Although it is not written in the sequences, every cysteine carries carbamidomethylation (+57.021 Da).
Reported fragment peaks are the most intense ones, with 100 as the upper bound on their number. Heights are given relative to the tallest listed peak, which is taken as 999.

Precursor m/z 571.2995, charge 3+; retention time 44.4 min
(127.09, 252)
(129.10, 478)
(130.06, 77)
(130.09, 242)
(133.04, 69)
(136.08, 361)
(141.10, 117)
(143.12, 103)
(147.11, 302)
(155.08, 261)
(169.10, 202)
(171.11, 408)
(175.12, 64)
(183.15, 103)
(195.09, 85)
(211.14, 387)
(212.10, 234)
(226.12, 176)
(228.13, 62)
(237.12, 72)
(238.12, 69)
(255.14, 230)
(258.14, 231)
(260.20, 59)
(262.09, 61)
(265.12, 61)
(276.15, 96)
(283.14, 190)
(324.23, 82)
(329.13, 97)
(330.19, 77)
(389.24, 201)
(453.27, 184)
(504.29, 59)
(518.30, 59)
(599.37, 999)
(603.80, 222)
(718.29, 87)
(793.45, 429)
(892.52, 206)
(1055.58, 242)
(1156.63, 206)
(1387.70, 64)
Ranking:
* LGGPACTYVGHPLIEK | 99%
Molecular formula: C77H122N20O22S; Precursor mass error: +0.2 ppm; Bonds covered: 11 of 15; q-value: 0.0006; Precursor neutral mass: 1710.877 Da
What each peak is:
127.09 internal GP-CO
129.10 y1-H2O
130.09 y1-NH3
133.04 C(cam) immonium
136.08 Y immonium
141.10 internal PA-CO
143.12 a2
147.11 y1
155.08 internal GP
169.10 internal PA
171.11 b2
183.15 internal PL-CO
195.09 internal GH
211.14 internal PL
212.10 internal GGP
226.12 internal GPA
228.13 b3
258.14 y2-H2O
262.09 internal CT
276.15 y2
283.14 internal GGPA
324.23 internal PLI
329.13 internal PAC
389.24 y3
453.27 internal PLIE
599.37 y5
793.45 y7
892.52 y8
1055.58 y9
1156.63 y10
1387.70 y12

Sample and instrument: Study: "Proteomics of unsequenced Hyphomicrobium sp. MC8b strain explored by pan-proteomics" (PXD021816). The biological source of the sample is Hyphomicrobium sp. MC8b. Conditions of this sample: strain: MC8b; material: cells; medium: mineral minimal medium; time: exponential phase; genome: PRJEB40967. Proteolysis was carried out with trypsin. Instrument: Q Exactive HF.